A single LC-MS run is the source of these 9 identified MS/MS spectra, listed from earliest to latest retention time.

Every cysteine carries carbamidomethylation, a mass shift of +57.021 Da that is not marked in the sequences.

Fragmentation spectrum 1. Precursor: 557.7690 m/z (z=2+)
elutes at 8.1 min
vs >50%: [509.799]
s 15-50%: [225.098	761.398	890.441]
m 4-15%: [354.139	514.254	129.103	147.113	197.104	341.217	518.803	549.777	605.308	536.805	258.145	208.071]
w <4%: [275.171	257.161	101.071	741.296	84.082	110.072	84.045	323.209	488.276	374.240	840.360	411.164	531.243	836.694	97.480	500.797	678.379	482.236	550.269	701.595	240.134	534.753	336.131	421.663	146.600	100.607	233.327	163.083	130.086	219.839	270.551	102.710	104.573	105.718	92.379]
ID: SHEGVACVQK
P(correct): 99%
Modified residues: only the fixed ones
Elemental formula: C45H75N15O16S
Cleavages seen: 8 of 9
Residues the ladder does not order: A6-C7
Ion assignments: {"imm E-H2O": 84.05, "imm K-NH3": 84.08, "imm Q": 101.07, "imm H": 110.07, "y1-H2O": 129.10, "y1-NH3": 130.09, "y1": 147.11, "a2": 197.10, "b2": 225.10, "y2-H2O": 257.16, "y2-NH3": 258.15, "y2": 275.17, "b3-H2O": 336.13, "b3": 354.14, "y3": 374.24, "b4": 411.16, "y9^2": 514.25, "y5": 605.31, "b7": 741.30, "y7": 761.40, "b8": 840.36, "y8": 890.44}

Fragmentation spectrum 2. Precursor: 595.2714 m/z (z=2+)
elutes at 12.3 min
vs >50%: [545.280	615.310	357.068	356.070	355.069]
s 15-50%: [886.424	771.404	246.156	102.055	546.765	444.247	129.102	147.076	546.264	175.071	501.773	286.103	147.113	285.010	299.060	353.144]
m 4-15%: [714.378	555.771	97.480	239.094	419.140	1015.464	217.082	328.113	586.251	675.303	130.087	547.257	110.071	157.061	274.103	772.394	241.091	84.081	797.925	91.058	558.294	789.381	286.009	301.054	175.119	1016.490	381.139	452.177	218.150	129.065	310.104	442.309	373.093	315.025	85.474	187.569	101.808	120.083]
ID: SSEDGVGNPEAK
P(correct): 99%
Modified residues: none
Elemental formula: C47H76N14O22
Cleavages seen: 9 of 11
Residues the ladder does not order: P9-E10
Ion assignments: {"imm K-NH3": 84.08, "imm E": 102.06, "y1-H2O": 129.10, "y1-NH3": 130.09, "a2": 147.08, "y1": 147.11, "b2-H2O": 157.06, "b2": 175.07, "y2": 218.15, "b3-H2O": 286.10, "b4": 419.14, "y4": 444.25, "y5": 558.29, "y6": 615.31, "y7": 714.38, "y8": 771.40, "y9": 886.42, "y10": 1015.46}

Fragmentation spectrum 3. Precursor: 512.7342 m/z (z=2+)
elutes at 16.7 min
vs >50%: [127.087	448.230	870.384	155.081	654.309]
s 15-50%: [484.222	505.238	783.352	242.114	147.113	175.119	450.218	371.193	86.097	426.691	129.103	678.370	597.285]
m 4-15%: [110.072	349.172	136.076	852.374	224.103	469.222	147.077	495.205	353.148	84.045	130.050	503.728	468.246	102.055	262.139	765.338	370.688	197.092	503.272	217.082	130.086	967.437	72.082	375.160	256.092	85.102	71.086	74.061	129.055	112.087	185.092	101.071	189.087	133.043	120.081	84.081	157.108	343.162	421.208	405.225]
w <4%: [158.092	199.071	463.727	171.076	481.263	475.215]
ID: GPSEGFTSDK
P(correct): 99%
Modified residues: none
Elemental formula: C43H65N11O18
Cleavages seen: 9 of 9
Residues the ladder does not order: none
Ion assignments: {"imm T": 74.06, "imm E-H2O": 84.05, "imm K-NH3": 84.08, "imm E": 102.06, "imm F": 120.08, "a2": 127.09, "y1-H2O": 129.10, "y1-NH3": 130.09, "y1": 147.11, "b2": 155.08, "internal TS-H2O": 171.08, "internal PS": 185.09, "internal TS": 189.09, "internal SE-H2O": 199.07, "internal SE": 217.08, "b3-H2O": 224.10, "b3": 242.11, "y2": 262.14, "y3": 349.17, "b4-H2O": 353.15, "y8-H2O^2": 426.69, "y4": 450.22, "y9-H2O^2": 475.22, "y9^2": 484.22, "precursor-H2O^2": 503.73, "y5": 597.29, "y6": 654.31, "y7-H2O": 765.34, "y7": 783.35, "y8-H2O": 852.37, "y8": 870.38, "y9": 967.44}

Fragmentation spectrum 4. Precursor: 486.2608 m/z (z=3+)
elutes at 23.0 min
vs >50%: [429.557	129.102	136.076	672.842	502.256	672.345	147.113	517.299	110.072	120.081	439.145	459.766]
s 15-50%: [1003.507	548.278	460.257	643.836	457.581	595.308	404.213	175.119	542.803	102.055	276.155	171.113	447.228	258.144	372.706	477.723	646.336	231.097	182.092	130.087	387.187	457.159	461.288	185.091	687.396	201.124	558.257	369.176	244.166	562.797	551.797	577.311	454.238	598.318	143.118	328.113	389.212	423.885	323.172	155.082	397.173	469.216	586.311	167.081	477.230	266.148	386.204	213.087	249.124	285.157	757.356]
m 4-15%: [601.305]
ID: LGPSVPNKTEETGK
P(correct): 90%
Modified residues: none
Elemental formula: C62H105N17O23
Cleavages seen: 6 of 13
Residues the ladder does not order: P6-G13
Ion assignments: {"imm E": 102.06, "y1-H2O": 129.10, "y1-NH3": 130.09, "a2": 143.12, "y1": 147.11, "b2": 171.11, "y12^3": 429.56, "y9^2": 502.26, "y10^2": 551.80, "y11^2": 595.31, "y12^2": 643.84, "y13^2": 672.35, "y13^2 iso1": 672.84, "y9": 1003.51}

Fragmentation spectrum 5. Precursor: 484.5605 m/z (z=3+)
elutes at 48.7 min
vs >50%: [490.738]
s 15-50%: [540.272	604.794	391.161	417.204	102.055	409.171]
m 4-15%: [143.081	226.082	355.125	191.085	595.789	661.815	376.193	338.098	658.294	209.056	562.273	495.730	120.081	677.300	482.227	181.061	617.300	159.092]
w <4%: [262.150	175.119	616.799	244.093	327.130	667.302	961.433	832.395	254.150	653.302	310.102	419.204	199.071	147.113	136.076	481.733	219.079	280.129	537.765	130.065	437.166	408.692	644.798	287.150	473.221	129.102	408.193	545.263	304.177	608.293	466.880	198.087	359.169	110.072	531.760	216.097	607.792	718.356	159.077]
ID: ENEVFRDWNSR
P(correct): 99%
Modified residues: none
Elemental formula: C62H90N20O21
Cleavages seen: 10 of 10
Residues the ladder does not order: none
Ion assignments: {"a1": 102.06, "imm F": 120.08, "imm W": 159.09, "y1": 175.12, "a2": 216.10, "b2-H2O": 226.08, "b2": 244.09, "y2": 262.15, "internal FR": 304.18, "b3-H2O": 355.13, "y3-NH3": 359.17, "y3": 376.19, "y6-NH3^2": 408.69, "y6^2": 417.20, "internal FRD": 419.20, "y7-H2O^2": 481.73, "y7-NH3^2": 482.23, "y7^2": 490.74, "y8-NH3^2": 531.76, "y8^2": 540.27, "y4": 562.27, "y9-H2O^2": 595.79, "y9^2": 604.79, "y10-NH3^2": 653.30, "y10^2": 661.82, "y5": 677.30}

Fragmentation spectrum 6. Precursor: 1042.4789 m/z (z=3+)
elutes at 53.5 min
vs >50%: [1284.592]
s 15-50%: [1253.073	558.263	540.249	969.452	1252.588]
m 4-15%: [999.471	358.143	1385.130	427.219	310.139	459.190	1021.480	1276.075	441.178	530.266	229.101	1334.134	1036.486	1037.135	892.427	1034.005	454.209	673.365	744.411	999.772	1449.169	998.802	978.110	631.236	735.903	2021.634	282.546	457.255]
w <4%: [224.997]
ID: MPETVPQEEM[Oxidation]PGPPLNSESGEEAPTGRDK
P(correct): 90%
Modified residues: oxidation on M10
Elemental formula: C129H205N35O51S2
Cleavages seen: 10 of 28
Residues the ladder does not order: P6-M10, P11-G12, P13-S19, G20-E22, P24-K29
Ion assignments: {"b2": 229.10, "b3": 358.14, "internal PETV": 427.22, "b4-H2O": 441.18, "y4-H2O": 457.26, "b4": 459.19, "y10^2": 530.27, "b5-H2O": 540.25, "b5": 558.26, "y6": 673.37, "y7": 744.41, "y17^2": 892.43, "y19^2": 969.45, "y28^3": 998.80, "precursor-H2O^3": 1036.49, "y24-CH4SO^2": 1252.59, "y24-NH3^2": 1276.08, "y24^2": 1284.59, "y25^2": 1334.13, "y27^2": 1449.17}

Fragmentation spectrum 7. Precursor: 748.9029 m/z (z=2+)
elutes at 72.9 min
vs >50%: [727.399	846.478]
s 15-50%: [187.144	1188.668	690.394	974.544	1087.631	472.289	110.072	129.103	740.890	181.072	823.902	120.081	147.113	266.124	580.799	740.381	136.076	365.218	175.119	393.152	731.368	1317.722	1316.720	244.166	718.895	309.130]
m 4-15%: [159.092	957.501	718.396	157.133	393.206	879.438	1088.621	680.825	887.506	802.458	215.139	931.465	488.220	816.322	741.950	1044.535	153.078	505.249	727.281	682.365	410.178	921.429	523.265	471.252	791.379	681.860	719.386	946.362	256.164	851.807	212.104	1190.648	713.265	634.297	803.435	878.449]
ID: [Carbamyl]-HQTLQGVAFPISR
P(correct): 99%
Modified residues: carbamylation on the N-terminus
Elemental formula: C66H105N21O19
Cleavages seen: 9 of 12
Residues the ladder does not order: G6-V7, P10-S12
Ion assignments: {"imm H": 110.07, "imm F": 120.08, "a1": 153.08, "y1": 175.12, "b1": 181.07, "internal TL-CO": 187.14, "internal TL": 215.14, "b2": 309.13, "b3-NH3": 393.15, "b3": 410.18, "y4": 472.29, "b4-H2O": 505.25, "b4": 523.27, "b5-NH3": 634.30, "y6": 690.39, "precursor-NH3^2": 740.38, "y8": 846.48, "b8": 878.45, "y9": 974.54, "y10": 1087.63, "y11": 1188.67, "y12": 1316.72, "y12 iso1": 1317.72}

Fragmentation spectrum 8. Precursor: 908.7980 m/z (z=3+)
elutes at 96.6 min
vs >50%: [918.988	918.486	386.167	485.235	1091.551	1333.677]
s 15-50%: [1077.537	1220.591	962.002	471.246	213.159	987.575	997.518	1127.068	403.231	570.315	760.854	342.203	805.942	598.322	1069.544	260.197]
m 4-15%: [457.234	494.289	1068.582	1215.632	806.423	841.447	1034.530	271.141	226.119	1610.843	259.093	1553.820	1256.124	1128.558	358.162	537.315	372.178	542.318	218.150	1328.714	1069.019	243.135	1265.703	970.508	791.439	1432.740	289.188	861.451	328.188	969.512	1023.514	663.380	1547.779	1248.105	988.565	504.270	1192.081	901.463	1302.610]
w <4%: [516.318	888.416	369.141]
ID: VLEEVCASPQGPGALFVQSHLEDLK at M+1
P(correct): 90%
Modified residues: only the fixed ones
Elemental formula: C120H191N31O39S
Cleavages seen: 16 of 24
Residues the ladder does not order: V1-L2, P9-Q10, P12-A14, S19-L21, E22-D23, L24-K25
Ion assignments: {"b2": 213.16, "internal PGA": 226.12, "y2": 260.20, "b3": 342.20, "internal EEV": 358.16, "internal LEE": 372.18, "b4": 471.25, "y4": 504.27, "a5": 542.32, "b5": 570.32, "y15^2": 805.94, "y7": 841.45, "y16-NH3^2": 861.45, "b8": 888.42, "y17^2": 918.49, "y17^2 iso1": 918.99, "y18^2": 962.00, "y8": 969.51, "y8 iso1": 970.51, "y19^2": 997.52, "y9": 1068.58, "y20-NH3^2": 1069.02, "y20^2": 1077.54, "y21^2": 1127.07, "y10": 1215.63, "y23^2": 1256.12, "y11": 1328.71, "y14": 1553.82, "y15": 1610.84}

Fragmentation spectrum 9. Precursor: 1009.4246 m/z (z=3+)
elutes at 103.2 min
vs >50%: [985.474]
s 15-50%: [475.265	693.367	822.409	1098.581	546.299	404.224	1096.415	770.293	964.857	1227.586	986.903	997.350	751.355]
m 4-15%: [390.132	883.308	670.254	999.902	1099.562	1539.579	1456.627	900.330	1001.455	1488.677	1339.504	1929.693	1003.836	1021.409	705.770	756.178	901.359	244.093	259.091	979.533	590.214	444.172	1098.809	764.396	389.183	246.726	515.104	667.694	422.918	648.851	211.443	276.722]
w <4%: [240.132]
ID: DHEEDQENVNEAEMEEIYEFAATQR
P(correct): 99%
Modified residues: none
Elemental formula: C125H184N34O52S
Cleavages seen: 14 of 24
Residues the ladder does not order: D1-E7, N10-E11, M14-E15, T23-R25
Ion assignments: {"internal DQ": 244.09, "internal EE": 259.09, "internal EME": 390.13, "y3": 404.22, "internal NEAE": 444.17, "y4": 475.27, "y5": 546.30, "b11^2": 670.25, "y6": 693.37, "b12^2": 705.77, "b13^2": 770.29, "y7": 822.41, "b7": 883.31, "b15^2": 900.33, "b16^2": 964.86, "y8": 985.47, "b8": 997.35, "b17^2": 1021.41, "b9": 1096.42, "y10": 1227.59, "b11": 1339.50, "b13": 1539.58}

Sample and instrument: Sample: Homo sapiens. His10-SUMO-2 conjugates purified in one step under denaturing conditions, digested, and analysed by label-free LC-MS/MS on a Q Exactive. Sample conditions: strain: U2OS; treatment: untreated; time: 0 h; extract: His10-SUMO-2 conjugate purification (denaturing). Proteins were digested with trypsin. Precursors were fragmented using HCD.